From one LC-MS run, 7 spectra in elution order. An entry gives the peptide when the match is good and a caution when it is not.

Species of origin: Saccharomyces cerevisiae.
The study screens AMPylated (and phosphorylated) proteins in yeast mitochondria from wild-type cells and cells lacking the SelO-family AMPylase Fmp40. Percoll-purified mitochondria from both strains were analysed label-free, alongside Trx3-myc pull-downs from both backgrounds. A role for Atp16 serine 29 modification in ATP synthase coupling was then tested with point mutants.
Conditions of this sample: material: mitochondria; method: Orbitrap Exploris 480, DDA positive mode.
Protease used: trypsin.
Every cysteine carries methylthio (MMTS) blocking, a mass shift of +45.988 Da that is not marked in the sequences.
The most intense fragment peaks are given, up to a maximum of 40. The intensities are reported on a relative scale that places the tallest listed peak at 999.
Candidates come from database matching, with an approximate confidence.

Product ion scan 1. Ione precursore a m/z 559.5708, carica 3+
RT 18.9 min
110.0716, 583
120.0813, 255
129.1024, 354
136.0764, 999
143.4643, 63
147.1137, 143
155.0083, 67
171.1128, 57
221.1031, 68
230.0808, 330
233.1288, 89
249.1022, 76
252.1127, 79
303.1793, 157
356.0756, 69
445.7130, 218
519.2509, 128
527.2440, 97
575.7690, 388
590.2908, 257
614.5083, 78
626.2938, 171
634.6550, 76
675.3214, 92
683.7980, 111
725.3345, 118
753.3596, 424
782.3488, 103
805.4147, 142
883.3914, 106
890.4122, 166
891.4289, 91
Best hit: YM[Oxidation]DTPYHYASEQR
Reliability: 99%
Also possible: n/a
Mass error: -1.8 ppm; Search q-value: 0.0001
Peak labels: 136.0764 = Y immonium, 110.0716 = H immonium, 753.3596 = y6, 575.7690 = y9++, 590.2908 = y5, 445.7130 = y7++, 626.2938 = y10++, 890.4122 = y7, 303.1793 = y2, 519.2509 = y4, 683.7980 = y11++, 527.2440 = y8++

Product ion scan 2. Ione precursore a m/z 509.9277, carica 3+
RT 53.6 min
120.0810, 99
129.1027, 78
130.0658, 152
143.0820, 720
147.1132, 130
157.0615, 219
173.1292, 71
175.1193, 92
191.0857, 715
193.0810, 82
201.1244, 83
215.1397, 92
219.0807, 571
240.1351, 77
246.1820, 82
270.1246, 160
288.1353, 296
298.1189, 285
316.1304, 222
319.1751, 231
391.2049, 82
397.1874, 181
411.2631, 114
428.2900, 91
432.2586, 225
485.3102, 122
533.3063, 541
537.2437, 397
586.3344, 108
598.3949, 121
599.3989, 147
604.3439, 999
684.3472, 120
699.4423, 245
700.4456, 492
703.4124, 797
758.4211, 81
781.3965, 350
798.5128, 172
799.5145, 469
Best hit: HNVDAPIPNFFTR
Reliability: 90%
Also possible: n/a
Mass error: -1.1 ppm; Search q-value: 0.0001
Peak labels: 537.2437 = b5, 781.3965 = y6, 684.3472 = y5, 120.0810 = F immonium, 175.1193 = y1, 391.2049 = y6++

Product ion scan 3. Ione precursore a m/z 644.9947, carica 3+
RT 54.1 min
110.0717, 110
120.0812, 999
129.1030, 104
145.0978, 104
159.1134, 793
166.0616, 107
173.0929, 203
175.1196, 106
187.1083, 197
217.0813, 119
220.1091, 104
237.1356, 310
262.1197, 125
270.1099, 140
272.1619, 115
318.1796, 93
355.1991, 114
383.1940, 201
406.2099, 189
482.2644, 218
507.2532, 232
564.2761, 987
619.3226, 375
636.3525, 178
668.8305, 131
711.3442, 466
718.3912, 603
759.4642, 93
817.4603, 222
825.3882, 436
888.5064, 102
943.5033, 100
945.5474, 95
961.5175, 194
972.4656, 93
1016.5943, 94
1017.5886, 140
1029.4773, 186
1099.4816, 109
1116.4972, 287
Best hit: VHPGDIVVSGFNFGTGSSR
Reliability: 90%
Also possible: n/a
Mass error: +6.9 ppm; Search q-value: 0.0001
Peak labels: 120.0812 = F immonium, 564.2761 = y6, 159.1134 = internal VS-CO, 718.3912 = b7, 711.3442 = y7, 825.3882 = y8, 619.3226 = b6, 237.1356 = b2, 507.2532 = y5, 817.4603 = b8, 482.2644 = internal PGDIV, 383.1940 = internal PGDI, 187.1083 = internal VS, 961.5175 = b10, 406.2099 = y4, 1029.4773 = y10, 270.1099 = internal PGD, 262.1197 = internal FN, 110.0717 = H immonium, 1099.4816 = y11-NH3, 175.1196 = y1, 943.5033 = b10-H2O, 972.4656 = y9

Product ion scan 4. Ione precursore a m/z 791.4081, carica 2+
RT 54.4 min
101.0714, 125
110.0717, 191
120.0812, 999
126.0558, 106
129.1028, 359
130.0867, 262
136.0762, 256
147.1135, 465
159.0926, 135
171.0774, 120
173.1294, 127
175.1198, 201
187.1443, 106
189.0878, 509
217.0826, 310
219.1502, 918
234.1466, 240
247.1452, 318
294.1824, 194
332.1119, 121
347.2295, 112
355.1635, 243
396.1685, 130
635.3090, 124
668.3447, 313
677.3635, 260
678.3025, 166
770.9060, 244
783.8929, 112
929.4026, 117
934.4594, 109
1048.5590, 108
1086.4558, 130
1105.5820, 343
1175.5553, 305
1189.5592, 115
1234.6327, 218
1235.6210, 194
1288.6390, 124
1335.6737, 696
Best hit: FVTEGSWRPDLFK
Reliability: 99%
Also possible: n/a
Mass error: +1.8 ppm; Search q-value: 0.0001
Peak labels: 120.0812 = F immonium, 219.1502 = a2, 1335.6737 = y11, 147.1135 = y1, 129.1028 = y1-H2O, 1105.5820 = y9, 247.1452 = b2, 668.3447 = y11++, 1175.5553 = b10, 130.0867 = y1-NH3, 1234.6327 = y10, 294.1824 = y2, 159.0926 = W immonium, 1288.6390 = b11, 1048.5590 = y8

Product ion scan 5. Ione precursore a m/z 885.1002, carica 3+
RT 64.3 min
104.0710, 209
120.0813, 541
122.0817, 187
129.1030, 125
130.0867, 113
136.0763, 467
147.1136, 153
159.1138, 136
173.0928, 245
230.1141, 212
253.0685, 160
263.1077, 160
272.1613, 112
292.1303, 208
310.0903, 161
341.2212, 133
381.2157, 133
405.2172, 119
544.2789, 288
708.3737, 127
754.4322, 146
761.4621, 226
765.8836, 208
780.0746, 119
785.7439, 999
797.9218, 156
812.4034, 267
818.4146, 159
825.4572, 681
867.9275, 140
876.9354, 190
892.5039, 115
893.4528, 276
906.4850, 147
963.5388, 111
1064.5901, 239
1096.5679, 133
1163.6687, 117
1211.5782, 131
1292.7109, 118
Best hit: SGFIINTTSTSGIYGNFGQANYAAAK
Reliability: 60%
Also possible: n/a
Peak labels: 120.0813 = F immonium, 136.0763 = Y immonium, 893.4528 = y9, 292.1303 = b3, 147.1136 = y1, 341.2212 = internal IIN, 1211.5782 = y12, 708.3737 = y7, 129.1030 = y1-H2O, 405.2172 = b4, 130.0867 = y1-NH3, 272.1613 = y3-NH3

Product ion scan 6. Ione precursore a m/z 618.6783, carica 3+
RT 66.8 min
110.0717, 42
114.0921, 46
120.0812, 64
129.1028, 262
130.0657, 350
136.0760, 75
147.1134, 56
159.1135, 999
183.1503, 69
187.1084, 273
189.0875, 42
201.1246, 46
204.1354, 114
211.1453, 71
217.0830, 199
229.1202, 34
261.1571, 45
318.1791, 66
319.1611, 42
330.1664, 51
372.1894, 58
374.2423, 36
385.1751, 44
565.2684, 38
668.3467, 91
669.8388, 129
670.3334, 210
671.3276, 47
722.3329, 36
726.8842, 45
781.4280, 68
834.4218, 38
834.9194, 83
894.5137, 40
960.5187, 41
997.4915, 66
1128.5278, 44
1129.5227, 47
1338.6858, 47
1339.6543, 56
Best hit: LKPTQYTQLLYMLNK
Reliability: 90%
Also possible: n/a
Mass error: +0.5 ppm; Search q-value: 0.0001
Peak labels: 129.1028 = y1-H2O, 668.3467 = y5, 136.0760 = Y immonium, 781.4280 = y6, 147.1134 = y1, 261.1571 = y2, 960.5187 = b8, 894.5137 = y7, 374.2423 = y3

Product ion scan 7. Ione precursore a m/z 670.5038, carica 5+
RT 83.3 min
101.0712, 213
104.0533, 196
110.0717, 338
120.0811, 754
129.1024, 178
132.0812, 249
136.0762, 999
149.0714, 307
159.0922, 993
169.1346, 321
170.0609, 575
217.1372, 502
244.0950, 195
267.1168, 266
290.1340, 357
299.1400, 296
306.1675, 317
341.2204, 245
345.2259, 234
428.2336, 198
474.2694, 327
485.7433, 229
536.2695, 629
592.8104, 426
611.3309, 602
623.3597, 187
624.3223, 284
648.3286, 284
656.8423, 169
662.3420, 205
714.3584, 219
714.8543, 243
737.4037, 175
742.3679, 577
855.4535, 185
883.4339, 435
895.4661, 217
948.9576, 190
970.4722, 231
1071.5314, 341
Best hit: WMYYELSHYHYNSFDQLTDIMHEIGR
Reliability: 90%
Also possible: n/a
Mass error: +0.6 ppm; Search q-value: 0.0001
Peak labels: 136.0762 = Y immonium, 159.0922 = W immonium, 120.0811 = F immonium, 536.2695 = y9++, 611.3309 = y5, 742.3679 = y6, 592.8104 = y10++, 290.1340 = a2, 1071.5314 = y9, 110.0717 = H immonium, 474.2694 = y4, 306.1675 = y5++, 648.3286 = y11-NH3++, 714.8543 = y12++ 13C, 345.2259 = y3, 970.4722 = y8, 485.7433 = y8++, 714.3584 = y12++, 101.0712 = Q immonium, 428.2336 = y7++, 104.0533 = M immonium, 244.0950 = internal DQ, 855.4535 = y7, 656.8423 = y11++